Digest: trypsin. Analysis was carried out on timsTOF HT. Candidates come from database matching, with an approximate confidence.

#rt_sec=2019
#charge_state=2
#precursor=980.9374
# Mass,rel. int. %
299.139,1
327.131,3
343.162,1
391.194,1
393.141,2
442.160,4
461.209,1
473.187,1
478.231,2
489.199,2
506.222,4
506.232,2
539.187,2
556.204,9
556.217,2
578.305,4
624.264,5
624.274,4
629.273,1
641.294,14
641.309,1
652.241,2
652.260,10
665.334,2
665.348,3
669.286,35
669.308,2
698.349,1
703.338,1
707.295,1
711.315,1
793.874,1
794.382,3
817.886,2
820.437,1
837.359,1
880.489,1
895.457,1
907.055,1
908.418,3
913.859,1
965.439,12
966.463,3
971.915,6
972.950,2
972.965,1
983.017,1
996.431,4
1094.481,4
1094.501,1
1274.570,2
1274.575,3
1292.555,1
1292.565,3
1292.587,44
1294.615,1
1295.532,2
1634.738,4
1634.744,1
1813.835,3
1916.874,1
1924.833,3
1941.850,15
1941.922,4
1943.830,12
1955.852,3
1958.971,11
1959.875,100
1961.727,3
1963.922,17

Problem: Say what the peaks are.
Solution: y12 (1292.587), b5 (669.286), a5 (641.294), y9 (965.439), b5-NH3 (652.260), b4 (556.204), prec-H2O²⁺ (971.915), y15 (1634.738), y5 (578.305), b8 (996.431), YDNL internal (506.222), y10 (1094.481), b3 (442.160), y7 (794.382), y8 (908.418), y12-H2O (1274.575), b2 (327.131), YDN internal (393.141), y6 (665.334), y15²⁺ (817.886), a2 (299.139), DNL internal (343.162), y13²⁺ (703.338)

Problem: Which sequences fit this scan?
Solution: YYDNLPTEGNESGQAFR
Confidence: very high, 99%

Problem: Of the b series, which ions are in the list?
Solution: b2, b3, b4, b5 and b8.

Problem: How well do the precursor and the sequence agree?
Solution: The mass error is +0.2 ppm, as the calculated m/z is 980.9372.

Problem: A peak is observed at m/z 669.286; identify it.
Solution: m/z 669.286 is assigned as b5, that is, the first 5 residues (YYDNL), charge 1+.

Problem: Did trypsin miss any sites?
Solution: No missed sites.